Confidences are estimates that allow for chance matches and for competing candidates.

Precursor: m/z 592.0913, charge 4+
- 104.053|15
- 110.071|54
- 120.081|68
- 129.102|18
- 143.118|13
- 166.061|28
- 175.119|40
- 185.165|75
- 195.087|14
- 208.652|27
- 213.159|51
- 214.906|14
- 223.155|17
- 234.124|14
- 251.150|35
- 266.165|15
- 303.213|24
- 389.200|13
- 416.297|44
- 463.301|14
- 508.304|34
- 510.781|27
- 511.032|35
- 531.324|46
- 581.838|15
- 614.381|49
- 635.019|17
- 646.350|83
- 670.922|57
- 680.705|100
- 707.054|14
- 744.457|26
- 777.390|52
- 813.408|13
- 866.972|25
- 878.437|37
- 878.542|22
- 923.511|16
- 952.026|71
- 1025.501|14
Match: LVIHGLVERPLIFTMDDLKR
Reliability: 99%
Formula: C108H181N29O28S
Neutral mass: 2364.336 Da
Fragment annotation: 104.053 imm. M; 110.071 imm. H; 120.081 imm. F; 175.119 y1; 185.165 a2; 195.087 int. HG; 208.652 y3 2+; 213.159 b2; 223.155 int. IH-CO; 251.150 int. IH; 266.165 y4 2+; 303.213 y2; 389.200 y6 2+; 416.297 y3; 463.301 b4; 510.781 y17 4+; 511.032 y17 4+ 13C; 531.324 y4; 614.381 b11 2+; 635.019 y16 3+; 646.350 y5; 670.922 b12 2+; 680.705 y17 3+; 744.457 b13 2+; 777.390 y6; 866.972 y14 2+; 878.437 y7; 923.511 y15 2+; 952.026 y16 2+; 1025.501 y8

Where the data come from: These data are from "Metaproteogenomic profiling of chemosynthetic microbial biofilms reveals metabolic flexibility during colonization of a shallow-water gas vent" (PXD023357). Sample conditions: organism: microbial mat metagenome (Epsilon- and Gammaproteobacteria); material: filamentous microbial biofilm; setting: shallow-water marine gas vent, about 3 m depth; extract: total protein, Laemmli buffer and urea, in-gel trypsin digest; method: label-free nanoLC-MS/MS, C18, Q Exactive HF, data-dependent acquisition. Digest: trypsin.